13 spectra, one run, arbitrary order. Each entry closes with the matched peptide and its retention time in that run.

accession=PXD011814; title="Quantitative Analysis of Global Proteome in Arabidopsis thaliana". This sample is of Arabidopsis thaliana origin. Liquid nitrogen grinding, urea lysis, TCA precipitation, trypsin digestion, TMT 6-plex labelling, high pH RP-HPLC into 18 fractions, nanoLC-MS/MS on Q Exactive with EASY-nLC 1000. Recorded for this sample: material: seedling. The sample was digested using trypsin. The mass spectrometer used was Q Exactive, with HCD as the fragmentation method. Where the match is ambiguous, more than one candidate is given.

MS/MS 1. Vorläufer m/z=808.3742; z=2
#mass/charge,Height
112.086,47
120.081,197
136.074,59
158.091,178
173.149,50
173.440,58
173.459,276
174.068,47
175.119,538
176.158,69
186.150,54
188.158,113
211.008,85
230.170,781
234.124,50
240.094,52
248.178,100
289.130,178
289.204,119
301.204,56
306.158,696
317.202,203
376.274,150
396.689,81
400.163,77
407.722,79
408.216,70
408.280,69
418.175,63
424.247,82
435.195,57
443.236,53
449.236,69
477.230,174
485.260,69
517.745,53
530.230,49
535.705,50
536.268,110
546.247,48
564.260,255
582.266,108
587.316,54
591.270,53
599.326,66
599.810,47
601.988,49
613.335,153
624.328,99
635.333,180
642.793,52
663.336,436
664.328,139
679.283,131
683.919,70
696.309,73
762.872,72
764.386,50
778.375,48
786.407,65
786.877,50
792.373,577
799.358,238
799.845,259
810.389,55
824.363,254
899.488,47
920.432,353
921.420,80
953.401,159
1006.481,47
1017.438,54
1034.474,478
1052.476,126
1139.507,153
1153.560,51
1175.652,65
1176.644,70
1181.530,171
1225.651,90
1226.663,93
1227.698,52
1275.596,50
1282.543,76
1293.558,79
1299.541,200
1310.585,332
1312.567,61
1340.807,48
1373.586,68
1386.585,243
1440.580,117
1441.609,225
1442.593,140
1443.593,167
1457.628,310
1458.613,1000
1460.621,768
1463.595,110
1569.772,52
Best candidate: (tmt)-SC(cam)SVEQNFEMR
Reliability: firm
Next best: none in contention
What each peak is: 112.086 = imm(R-NH3), 120.081 = imm(F), 158.091 = y1-NH3, 175.119 = y1, 230.170 = tag ion, 289.130 = y2-NH3, 289.204 = a1, 306.158 = y2, 317.202 = b1, 418.175 = y3-NH3, 435.195 = y3, 449.236 = a2, 477.230 = b2, 517.745 = y8-H2O++, 536.268 = a3, 546.247 = b3-H2O, 564.260 = b3, 582.266 = y4, 635.333 = a4, 663.336 = b4, 679.283 = y5-NH3, 696.309 = y5, 792.373 = b5, 799.358 = parent-H2O++, 799.845 = parent-NH3++, 824.363 = y6, 920.432 = b6, 953.401 = y7, 1006.481 = a7, 1017.438 = b7-NH3, 1034.474 = b7, 1052.476 = y8, 1139.507 = y9, 1181.530 = b8, 1293.558 = b9-NH3, 1299.541 = y10, 1310.585 = b9, 1441.609 = b10
Elution time: 21.1 minutes

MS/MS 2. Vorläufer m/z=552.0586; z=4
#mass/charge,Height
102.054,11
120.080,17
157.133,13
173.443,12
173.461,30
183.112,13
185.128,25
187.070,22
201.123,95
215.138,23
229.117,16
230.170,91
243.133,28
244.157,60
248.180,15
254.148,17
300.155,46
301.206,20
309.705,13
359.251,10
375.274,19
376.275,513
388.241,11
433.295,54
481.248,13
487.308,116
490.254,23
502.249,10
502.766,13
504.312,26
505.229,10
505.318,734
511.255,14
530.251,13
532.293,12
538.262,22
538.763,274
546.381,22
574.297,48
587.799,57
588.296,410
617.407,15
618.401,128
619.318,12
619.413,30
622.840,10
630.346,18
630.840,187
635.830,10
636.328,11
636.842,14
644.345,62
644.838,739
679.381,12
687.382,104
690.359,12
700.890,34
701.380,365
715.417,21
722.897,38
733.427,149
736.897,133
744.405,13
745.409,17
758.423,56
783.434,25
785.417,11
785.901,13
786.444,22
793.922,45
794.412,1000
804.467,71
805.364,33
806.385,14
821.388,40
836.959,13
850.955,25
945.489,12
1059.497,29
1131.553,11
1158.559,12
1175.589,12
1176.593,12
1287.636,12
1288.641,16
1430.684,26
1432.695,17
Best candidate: (tmt)-ASSGSADRDVILADLEK(tmt)
Reliability: firm
Next best: none in contention
What each peak is: 102.054 = imm(E), 157.133 = int LA-CO, 185.128 = int LA, 187.070 = int AD, 201.123 = int DL-CO, 215.138 = int LE-CO, 229.117 = int DL, 230.170 = tag ion, 243.133 = int LE, 244.157 = y2-H2O++, 300.155 = int LAD, 301.206 = b1, 309.705 = y3++, 359.251 = y1-NH3, 376.275 = y1, 388.241 = b2, 481.248 = b8++, 487.308 = y2-H2O, 505.318 = y2, 530.251 = b9-NH3++, 532.293 = b4, 538.763 = b9++, 588.296 = b10++, 618.401 = y3, 619.318 = b5, 635.830 = b11-H2O++, 636.328 = b11-NH3++, 644.838 = b11++, 690.359 = b6, 701.380 = b12++, 715.417 = y4-H2O, 733.427 = y4, 736.897 = b13++, 785.901 = b14-NH3++, 794.412 = b14++, 804.467 = y5, 850.955 = b15++, 1059.497 = b9-NH3, 1158.559 = b10-NH3, 1175.589 = b10, 1176.593 = b10 isotope
Elution time: 26.7 minutes

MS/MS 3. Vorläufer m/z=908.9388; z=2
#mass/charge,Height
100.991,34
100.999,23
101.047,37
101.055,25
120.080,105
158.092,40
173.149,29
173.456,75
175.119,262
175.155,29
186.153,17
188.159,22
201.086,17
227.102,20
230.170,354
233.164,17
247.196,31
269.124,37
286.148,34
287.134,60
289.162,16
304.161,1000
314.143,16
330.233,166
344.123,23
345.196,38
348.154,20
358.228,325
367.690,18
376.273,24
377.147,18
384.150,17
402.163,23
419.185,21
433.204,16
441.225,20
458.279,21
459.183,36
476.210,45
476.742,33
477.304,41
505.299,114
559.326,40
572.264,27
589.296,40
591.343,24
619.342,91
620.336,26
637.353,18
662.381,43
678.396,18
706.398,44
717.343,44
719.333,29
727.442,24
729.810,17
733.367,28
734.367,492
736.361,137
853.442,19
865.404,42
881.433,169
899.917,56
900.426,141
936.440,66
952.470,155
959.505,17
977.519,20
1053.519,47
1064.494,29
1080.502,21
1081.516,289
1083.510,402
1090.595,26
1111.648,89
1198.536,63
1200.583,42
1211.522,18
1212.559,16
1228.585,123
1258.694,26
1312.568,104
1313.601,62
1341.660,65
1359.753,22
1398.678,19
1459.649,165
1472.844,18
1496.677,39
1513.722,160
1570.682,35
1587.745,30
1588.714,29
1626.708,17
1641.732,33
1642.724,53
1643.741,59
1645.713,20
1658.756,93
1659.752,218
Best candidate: (tmt)-QFNDFAEFLGDER
Reliability: firm
Next best: none in contention
What each peak is: 120.080 = imm(F), 158.092 = y1-NH3, 175.119 = y1, 201.086 = int AE, 230.170 = tag ion, 286.148 = y2-H2O, 287.134 = y2-NH3, 304.161 = y2, 330.233 = a1, 348.154 = int FAE, 358.228 = b1, 377.147 = int FND, 402.163 = y3-NH3, 419.185 = y3, 433.204 = y7++, 459.183 = y4-NH3, 476.210 = y4, 477.304 = a2, 505.299 = b2, 572.264 = y5-NH3, 589.296 = y5, 591.343 = a3, 619.342 = b3, 717.343 = b4-NH3, 719.333 = y6-NH3, 734.367 = b4, 736.361 = y6, 853.442 = a5, 865.404 = y7, 881.433 = b5, 900.426 = parent-NH3++, 936.440 = y8, 952.470 = b6, 1053.519 = a7, 1064.494 = b7-NH3, 1081.516 = b7, 1083.510 = y9, 1198.536 = y10, 1200.583 = a8, 1228.585 = b8, 1312.568 = y11, 1341.660 = b9, 1398.678 = b10, 1459.649 = y12, 1496.677 = b11-NH3, 1513.722 = b11
Elution time: 33.4 minutes

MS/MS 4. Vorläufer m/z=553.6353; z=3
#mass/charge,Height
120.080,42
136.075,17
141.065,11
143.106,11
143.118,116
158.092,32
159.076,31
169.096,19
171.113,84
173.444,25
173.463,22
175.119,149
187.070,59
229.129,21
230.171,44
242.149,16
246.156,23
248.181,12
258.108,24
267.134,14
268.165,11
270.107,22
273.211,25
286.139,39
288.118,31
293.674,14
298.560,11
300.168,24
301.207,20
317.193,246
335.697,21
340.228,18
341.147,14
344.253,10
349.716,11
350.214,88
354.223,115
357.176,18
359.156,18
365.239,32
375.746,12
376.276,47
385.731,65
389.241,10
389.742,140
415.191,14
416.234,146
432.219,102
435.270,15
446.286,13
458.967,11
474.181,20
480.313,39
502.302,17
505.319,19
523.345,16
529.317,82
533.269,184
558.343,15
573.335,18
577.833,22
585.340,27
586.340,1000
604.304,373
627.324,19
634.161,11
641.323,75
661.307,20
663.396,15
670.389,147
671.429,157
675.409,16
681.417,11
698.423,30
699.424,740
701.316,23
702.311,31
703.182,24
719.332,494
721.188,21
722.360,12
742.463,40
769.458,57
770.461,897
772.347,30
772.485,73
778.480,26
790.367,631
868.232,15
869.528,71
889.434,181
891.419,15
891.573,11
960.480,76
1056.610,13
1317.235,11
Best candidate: (tmt)-ADIGIAVADATDAAR
Reliability: firm
Next best: none in contention
What each peak is: 143.118 = int IG-CO, 158.092 = y1-NH3, 159.076 = int AD-CO, 171.113 = int IG, 175.119 = y1, 187.070 = int AD, 229.129 = y2-NH3, 230.171 = tag ion, 242.149 = int GIA, 246.156 = y2, 258.108 = int ADA, 270.107 = int DAT-H2O, 273.211 = a1, 286.139 = int DIG, 288.118 = int DAT, 300.168 = y3-NH3, 301.207 = b1, 317.193 = y3, 357.176 = int AVAD, 359.156 = int ADAT, 415.191 = y4-NH3, 416.234 = b2, 432.219 = y4, 529.317 = b3, 533.269 = y5, 558.343 = a4, 586.340 = b4, 604.304 = y6, 671.429 = a5, 681.417 = b5-H2O, 699.424 = b5, 701.316 = y7-H2O, 702.311 = y7-NH3, 719.332 = y7, 742.463 = a6, 770.461 = b6, 790.367 = y8, 869.528 = b7, 889.434 = y9, 960.480 = y10
Elution time: 28.5 minutes

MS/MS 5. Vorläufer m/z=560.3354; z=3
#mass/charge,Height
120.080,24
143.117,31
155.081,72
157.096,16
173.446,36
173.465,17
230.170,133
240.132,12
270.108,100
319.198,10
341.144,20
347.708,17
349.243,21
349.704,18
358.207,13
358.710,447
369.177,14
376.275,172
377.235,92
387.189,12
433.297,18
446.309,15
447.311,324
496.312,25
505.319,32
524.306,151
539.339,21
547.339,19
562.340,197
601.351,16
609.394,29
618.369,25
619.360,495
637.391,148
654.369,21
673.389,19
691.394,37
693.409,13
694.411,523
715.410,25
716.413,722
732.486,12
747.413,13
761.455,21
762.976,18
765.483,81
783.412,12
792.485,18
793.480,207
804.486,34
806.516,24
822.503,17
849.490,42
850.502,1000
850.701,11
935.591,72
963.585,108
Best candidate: (tmt)-FFLGVGIPGDAK(tmt)
Reliability: firm
Next best: none in contention
What each peak is: 120.080 = imm(F), 155.081 = int PG, 157.096 = int GV, 230.170 = tag ion, 270.108 = int PGD, 341.144 = int PGDA, 349.243 = a1, 349.704 = y5-H2O++, 358.710 = y5++, 376.275 = y1, 377.235 = b1, 447.311 = y2, 496.312 = a2, 524.306 = b2, 562.340 = y3, 601.351 = y4-H2O, 609.394 = a3, 619.360 = y4, 637.391 = b3, 694.411 = b4, 716.413 = y5, 765.483 = a5, 793.480 = b5, 822.503 = a6, 850.502 = b6, 935.591 = a7, 963.585 = b7
Elution time: 34.1 minutes

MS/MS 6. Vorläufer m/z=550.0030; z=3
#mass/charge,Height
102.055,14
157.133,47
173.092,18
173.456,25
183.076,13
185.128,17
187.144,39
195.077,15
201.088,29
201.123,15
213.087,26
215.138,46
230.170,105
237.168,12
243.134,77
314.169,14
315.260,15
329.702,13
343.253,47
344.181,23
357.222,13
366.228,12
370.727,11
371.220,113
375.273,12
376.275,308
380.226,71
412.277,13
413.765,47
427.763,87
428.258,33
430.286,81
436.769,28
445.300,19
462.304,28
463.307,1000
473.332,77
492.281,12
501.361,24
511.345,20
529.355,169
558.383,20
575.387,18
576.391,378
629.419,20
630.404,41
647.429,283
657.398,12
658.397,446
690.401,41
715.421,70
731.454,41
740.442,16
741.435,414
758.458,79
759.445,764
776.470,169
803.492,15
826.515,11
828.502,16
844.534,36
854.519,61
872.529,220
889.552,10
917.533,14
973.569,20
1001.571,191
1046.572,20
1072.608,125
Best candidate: (tmt)-LSVETLEALSK(tmt)
Reliability: firm
Next best: none in contention
What each peak is: 102.055 = imm(E), 157.133 = int AL-CO, 173.092 = int EA-CO, 183.076 = int EA-H2O, 185.128 = int AL, 187.144 = int TL-CO, 201.088 = int EA, 201.123 = int LS, 215.138 = int TL, 230.170 = tag ion, 243.134 = int LE, 314.169 = int LEA, 315.260 = a1, 343.253 = b1, 344.181 = int ETL, 376.275 = y1, 380.226 = y5-NH3++, 412.277 = b2-H2O, 430.286 = b2, 436.769 = y6-NH3++, 445.300 = y2-H2O, 463.307 = y2, 501.361 = a3, 511.345 = b3-H2O, 529.355 = b3, 558.383 = y3-H2O, 576.391 = y3, 629.419 = y4-H2O, 630.404 = y4-NH3, 647.429 = y4, 658.397 = b4, 731.454 = a5, 741.435 = b5-H2O, 758.458 = y5-H2O, 759.445 = b5, 776.470 = y5, 844.534 = a6, 854.519 = b6-H2O, 872.529 = b6, 889.552 = y6, 973.569 = y7-NH3, 1001.571 = b7, 1072.608 = b8
Elution time: 32.6 minutes

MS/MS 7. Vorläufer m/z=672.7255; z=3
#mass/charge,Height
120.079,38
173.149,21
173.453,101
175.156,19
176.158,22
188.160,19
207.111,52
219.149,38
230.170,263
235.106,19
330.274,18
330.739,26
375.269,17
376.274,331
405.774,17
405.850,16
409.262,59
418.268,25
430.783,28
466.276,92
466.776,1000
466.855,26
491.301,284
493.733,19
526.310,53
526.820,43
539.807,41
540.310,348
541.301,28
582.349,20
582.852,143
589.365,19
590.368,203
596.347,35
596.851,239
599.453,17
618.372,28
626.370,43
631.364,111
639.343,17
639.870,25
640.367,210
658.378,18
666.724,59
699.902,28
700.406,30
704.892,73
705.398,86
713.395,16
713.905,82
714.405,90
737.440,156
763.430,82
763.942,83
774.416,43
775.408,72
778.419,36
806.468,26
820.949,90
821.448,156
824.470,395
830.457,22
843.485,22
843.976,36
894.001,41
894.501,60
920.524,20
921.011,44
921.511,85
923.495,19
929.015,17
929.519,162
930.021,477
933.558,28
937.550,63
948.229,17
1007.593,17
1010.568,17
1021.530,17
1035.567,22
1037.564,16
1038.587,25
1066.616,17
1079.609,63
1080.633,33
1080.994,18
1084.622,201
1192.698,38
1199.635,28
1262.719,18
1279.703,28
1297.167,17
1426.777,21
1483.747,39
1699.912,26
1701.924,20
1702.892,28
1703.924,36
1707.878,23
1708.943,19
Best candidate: (tmt)-TK(tmt)EDFISFVDK(tmt)
Reliability: firm
Next best: none in contention
What each peak is: 120.079 = imm(F), 207.111 = int SF-CO, 230.170 = tag ion, 235.106 = int SF, 376.274 = y1, 409.262 = b3++, 466.776 = b4++, 491.301 = y2, 540.310 = b5++, 590.368 = y3, 596.851 = b6++, 631.364 = b7-H2O++, 640.367 = b7++, 666.724 = parent-H2O+++, 704.892 = b8-H2O++, 705.398 = b8-NH3++, 713.905 = b8++, 714.405 = b8++ isotope, 737.440 = y4, 763.430 = b9++, 806.468 = y5-H2O, 820.949 = b10++, 821.448 = b10++ isotope, 824.470 = y5, 843.485 = y10++, 920.524 = y6-NH3, 937.550 = y6, 1066.616 = y7-H2O, 1079.609 = b5, 1084.622 = y7, 1192.698 = b6, 1199.635 = y8, 1426.777 = b8
Elution time: 29.7 minutes

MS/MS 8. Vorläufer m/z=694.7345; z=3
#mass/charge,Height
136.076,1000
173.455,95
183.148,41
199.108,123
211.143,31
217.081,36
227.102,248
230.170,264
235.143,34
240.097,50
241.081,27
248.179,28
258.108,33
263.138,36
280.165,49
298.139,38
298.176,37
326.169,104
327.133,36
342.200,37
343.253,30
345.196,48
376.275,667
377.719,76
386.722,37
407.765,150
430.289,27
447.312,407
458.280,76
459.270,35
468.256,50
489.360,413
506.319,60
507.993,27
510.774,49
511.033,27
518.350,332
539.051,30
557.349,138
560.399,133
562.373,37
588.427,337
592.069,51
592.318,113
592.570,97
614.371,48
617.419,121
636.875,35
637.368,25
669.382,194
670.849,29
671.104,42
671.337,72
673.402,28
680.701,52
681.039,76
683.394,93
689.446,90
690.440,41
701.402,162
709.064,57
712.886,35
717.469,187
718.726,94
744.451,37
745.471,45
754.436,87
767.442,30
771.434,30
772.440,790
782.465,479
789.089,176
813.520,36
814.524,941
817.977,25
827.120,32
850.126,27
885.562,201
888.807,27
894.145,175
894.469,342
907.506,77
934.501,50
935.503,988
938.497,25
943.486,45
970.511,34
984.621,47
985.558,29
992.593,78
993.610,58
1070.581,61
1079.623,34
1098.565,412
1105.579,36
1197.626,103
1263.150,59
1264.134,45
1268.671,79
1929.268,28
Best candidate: (tmt)-DLVGSAYYVAPEVLK(tmt)
Reliability: good
Next best: none in contention
What each peak is: 136.076 = imm(Y), 199.108 = int PE-CO, 227.102 = int PE, 230.170 = tag ion, 235.143 = int YV-CO, 263.138 = int YV, 298.139 = int APE, 326.169 = int PEV, 327.133 = int YY, 342.200 = int EVL, 345.196 = b1, 376.275 = y1, 407.765 = y5++, 430.289 = a2, 458.280 = b2, 489.360 = y2, 557.349 = b3, 588.427 = y3, 614.371 = b4, 683.394 = b5-H2O, 701.402 = b5, 717.469 = y4, 772.440 = b6, 814.524 = y5, 885.562 = y6, 907.506 = a7, 935.503 = b7, 984.621 = y7, 1098.565 = b8, 1197.626 = b9, 1268.671 = b10
Elution time: 32.0 minutes

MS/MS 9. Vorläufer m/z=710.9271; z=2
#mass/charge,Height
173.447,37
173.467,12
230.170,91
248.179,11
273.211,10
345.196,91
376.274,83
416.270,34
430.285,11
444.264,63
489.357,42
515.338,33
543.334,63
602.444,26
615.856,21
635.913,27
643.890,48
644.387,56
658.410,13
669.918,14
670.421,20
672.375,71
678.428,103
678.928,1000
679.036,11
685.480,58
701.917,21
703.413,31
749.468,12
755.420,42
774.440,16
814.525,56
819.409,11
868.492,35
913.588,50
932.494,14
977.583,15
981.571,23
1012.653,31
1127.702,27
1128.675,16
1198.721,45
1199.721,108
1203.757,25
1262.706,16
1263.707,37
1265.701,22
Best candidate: (tmt)-DVVEM(ox)LLK(tmt)
Reliability: firm
Next best: none in contention
What each peak is: 230.170 = tag ion, 345.196 = b1, 376.274 = y1, 416.270 = a2, 444.264 = b2, 489.357 = y2, 515.338 = a3, 543.334 = b3, 602.444 = y3, 672.375 = b4, 678.928 = parent-CH4SO++, 685.480 = y4-CH4SO, 701.917 = parent-H2O++, 749.468 = y4, 814.525 = y5-CH4SO, 819.409 = b5, 868.492 = b6-CH4SO, 913.588 = y6-CH4SO, 932.494 = b6, 977.583 = y6, 1012.653 = y7-CH4SO
Elution time: 30.6 minutes

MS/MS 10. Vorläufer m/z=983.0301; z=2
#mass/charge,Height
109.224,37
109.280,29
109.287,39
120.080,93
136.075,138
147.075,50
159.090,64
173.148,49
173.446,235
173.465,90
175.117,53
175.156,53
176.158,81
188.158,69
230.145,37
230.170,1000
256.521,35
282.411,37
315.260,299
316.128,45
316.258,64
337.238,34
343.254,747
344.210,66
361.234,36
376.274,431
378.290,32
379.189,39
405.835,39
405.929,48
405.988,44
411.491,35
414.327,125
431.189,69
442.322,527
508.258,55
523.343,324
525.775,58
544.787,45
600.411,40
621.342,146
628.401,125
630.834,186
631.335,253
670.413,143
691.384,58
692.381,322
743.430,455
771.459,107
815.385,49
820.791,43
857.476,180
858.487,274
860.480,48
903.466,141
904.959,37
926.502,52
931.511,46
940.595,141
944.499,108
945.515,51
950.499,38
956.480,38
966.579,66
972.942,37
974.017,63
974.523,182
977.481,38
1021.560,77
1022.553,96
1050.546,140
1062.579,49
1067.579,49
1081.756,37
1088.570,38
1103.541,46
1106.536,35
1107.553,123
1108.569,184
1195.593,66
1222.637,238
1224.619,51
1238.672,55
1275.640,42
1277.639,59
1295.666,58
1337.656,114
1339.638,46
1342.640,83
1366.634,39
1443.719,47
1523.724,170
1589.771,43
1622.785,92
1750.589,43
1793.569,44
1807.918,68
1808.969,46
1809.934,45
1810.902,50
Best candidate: (tmt)-LVWDNSYSTFFK(tmt)
Reliability: firm
Next best: none in contention
What each peak is: 120.080 = imm(F), 136.075 = imm(Y), 159.090 = imm(W), 230.170 = tag ion, 315.260 = a1, 343.254 = b1, 376.274 = y1, 414.327 = a2, 442.322 = b2, 523.343 = y2, 600.411 = a3, 628.401 = b3, 670.413 = y3, 743.430 = b4, 771.459 = y4, 857.476 = b5, 858.487 = y5, 926.502 = b6-H2O, 944.499 = b6, 974.017 = parent-H2O++, 974.523 = parent-NH3++, 1021.560 = y6, 1107.553 = b7, 1108.569 = y7, 1222.637 = y8, 1277.639 = b9-H2O, 1295.666 = b9, 1337.656 = y9, 1523.724 = y10, 1589.771 = b11, 1622.785 = y11
Elution time: 34.8 minutes

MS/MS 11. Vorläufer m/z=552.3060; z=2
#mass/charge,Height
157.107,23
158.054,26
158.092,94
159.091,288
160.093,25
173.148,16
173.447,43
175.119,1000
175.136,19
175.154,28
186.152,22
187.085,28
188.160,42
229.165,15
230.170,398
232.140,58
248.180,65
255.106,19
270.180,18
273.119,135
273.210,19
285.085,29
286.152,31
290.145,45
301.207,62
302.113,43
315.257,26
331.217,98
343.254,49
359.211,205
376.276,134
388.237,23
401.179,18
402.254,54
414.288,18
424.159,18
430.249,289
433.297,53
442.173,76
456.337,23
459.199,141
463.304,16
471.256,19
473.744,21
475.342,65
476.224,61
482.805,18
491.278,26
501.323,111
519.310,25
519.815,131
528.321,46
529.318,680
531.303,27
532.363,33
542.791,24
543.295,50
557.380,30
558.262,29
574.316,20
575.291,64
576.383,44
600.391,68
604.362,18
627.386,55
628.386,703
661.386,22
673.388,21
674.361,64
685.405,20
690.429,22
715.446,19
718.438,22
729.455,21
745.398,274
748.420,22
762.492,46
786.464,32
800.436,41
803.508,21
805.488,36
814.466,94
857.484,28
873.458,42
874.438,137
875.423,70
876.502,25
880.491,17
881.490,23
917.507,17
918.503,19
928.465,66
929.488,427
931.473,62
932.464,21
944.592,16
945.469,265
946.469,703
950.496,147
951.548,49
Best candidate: (tmt)-EAVVWDR
Reliability: firm
Next best: none in contention
What each peak is: 157.107 = y1-H2O, 158.092 = y1-NH3, 159.091 = imm(W), 160.093 = imm(W) isotope, 175.119 = y1, 230.170 = tag ion, 270.180 = int AVV, 273.119 = y2-NH3, 286.152 = int VW, 290.145 = y2, 302.113 = int WD, 331.217 = a1, 359.211 = b1, 401.179 = int VWD, 402.254 = a2, 430.249 = b2, 459.199 = y3-NH3, 476.224 = y3, 501.323 = a3, 529.318 = b3, 543.295 = parent-H2O++, 558.262 = y4-NH3, 575.291 = y4, 600.391 = a4, 628.386 = b4, 674.361 = y5, 745.398 = y6, 814.466 = b5, 929.488 = b6
Elution time: 21.3 minutes

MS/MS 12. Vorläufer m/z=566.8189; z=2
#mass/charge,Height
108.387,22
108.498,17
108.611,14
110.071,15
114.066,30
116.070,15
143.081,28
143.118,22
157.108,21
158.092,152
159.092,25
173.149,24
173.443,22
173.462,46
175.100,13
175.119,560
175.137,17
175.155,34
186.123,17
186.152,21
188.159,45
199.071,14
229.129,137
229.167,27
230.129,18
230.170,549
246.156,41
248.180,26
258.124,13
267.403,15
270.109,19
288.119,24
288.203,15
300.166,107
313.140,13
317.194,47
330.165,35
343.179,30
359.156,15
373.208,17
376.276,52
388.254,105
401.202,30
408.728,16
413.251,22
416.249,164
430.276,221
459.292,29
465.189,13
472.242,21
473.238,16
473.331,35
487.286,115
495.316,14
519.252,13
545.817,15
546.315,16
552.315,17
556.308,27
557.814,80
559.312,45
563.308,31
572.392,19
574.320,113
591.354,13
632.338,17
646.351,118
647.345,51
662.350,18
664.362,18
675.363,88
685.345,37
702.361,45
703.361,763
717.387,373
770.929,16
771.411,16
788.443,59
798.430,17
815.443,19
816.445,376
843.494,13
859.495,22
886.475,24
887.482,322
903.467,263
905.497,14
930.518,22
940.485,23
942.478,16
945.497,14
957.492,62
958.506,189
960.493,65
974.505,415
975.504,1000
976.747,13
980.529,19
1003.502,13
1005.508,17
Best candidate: (tmt)-WASEIAAR
Reliability: firm
Next best: none in contention
What each peak is: 143.081 = int AA, 157.108 = y1-H2O, 158.092 = y1-NH3, 159.092 = imm(W), 175.119 = y1, 229.129 = y2-NH3, 230.170 = tag ion, 246.156 = y2, 270.109 = int ASE-H2O, 288.119 = int ASE, 300.166 = y3-NH3, 317.194 = y3, 330.165 = int SEI, 388.254 = a1, 401.202 = int ASEI, 413.251 = y4-NH3, 416.249 = b1, 430.276 = y4, 459.292 = a2, 487.286 = b2, 556.308 = b3-H2O, 557.814 = parent-H2O++, 574.320 = b3, 646.351 = y6, 675.363 = a4, 685.345 = b4-H2O, 703.361 = b4, 717.387 = y7, 798.430 = b5-H2O, 816.445 = b5, 887.482 = b6
Elution time: 22.9 minutes

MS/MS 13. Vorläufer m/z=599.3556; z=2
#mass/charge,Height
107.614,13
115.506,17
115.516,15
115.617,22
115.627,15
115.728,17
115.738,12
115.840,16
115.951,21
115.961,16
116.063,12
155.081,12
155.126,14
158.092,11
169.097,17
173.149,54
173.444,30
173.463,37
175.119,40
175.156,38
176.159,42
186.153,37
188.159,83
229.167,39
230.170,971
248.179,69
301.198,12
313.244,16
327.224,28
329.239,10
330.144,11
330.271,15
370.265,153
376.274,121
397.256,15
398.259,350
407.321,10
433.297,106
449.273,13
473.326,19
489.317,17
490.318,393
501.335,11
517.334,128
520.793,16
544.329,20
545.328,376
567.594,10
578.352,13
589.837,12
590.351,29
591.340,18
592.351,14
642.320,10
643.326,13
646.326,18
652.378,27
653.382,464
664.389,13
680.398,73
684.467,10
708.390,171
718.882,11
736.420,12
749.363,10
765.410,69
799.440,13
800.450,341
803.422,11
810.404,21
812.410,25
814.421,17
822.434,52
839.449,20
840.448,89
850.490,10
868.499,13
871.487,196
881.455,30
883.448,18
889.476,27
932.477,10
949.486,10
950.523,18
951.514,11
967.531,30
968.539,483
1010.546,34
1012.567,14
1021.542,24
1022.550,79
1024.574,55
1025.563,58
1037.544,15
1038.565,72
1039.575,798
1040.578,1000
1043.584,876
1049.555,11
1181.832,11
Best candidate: (tmt)-PAFYGGK(tmt)
Reliability: firm
Next best: none in contention
What each peak is: 230.170 = tag ion, 327.224 = b1, 370.265 = a2, 376.274 = y1, 398.259 = b2, 433.297 = y2, 490.318 = y3, 517.334 = a3, 545.328 = b3, 590.351 = parent-H2O++, 653.382 = y4, 680.398 = a4, 708.390 = b4, 765.410 = b5, 800.450 = y5, 822.434 = b6, 871.487 = y6
Elution time: 21.5 minutes